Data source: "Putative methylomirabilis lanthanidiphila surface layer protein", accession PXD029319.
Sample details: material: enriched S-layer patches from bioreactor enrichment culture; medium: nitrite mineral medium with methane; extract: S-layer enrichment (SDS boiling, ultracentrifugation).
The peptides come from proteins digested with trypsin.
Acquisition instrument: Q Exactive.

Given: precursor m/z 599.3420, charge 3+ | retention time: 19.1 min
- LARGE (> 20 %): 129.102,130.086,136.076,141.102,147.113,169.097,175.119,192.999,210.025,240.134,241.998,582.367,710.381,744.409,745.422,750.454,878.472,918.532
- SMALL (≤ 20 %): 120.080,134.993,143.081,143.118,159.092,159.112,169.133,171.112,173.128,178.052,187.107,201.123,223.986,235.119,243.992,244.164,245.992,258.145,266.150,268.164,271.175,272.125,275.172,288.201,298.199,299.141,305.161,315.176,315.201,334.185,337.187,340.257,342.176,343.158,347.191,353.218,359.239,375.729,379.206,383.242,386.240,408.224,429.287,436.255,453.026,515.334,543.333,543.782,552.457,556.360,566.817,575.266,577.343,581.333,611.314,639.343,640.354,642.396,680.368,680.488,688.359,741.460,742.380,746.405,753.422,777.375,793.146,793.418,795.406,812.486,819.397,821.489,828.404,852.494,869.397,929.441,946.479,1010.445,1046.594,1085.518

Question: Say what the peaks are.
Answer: y1-H2O (129.102) | y8 (750.454) | b8 (710.381) | y6 (582.367) | y1 (147.113) | y10 (918.532) | y1-NH3 (130.086) | b10 (878.472) | APA internal (240.134) | y3 (315.201) | b7 (639.343) | y2-NH3 (201.123) | PAAP internal (337.187) | y9 (821.489) | AAE internal (272.125) | y8²⁺ (375.729) | PAPVA internal (436.255) | PAAPA internal (408.224) | APV internal (268.164) | b3 (271.175) | y4 (386.240) | PAP internal (266.150)

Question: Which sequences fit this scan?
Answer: KAAEAPAAPAPAPAPVAPAK (high)

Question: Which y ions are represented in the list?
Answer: y1, y3, y4, y6, y8, y9 and y10.

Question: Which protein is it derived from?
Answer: Histone (MELA_02465, A0A564ZL73), residues 64 to 83.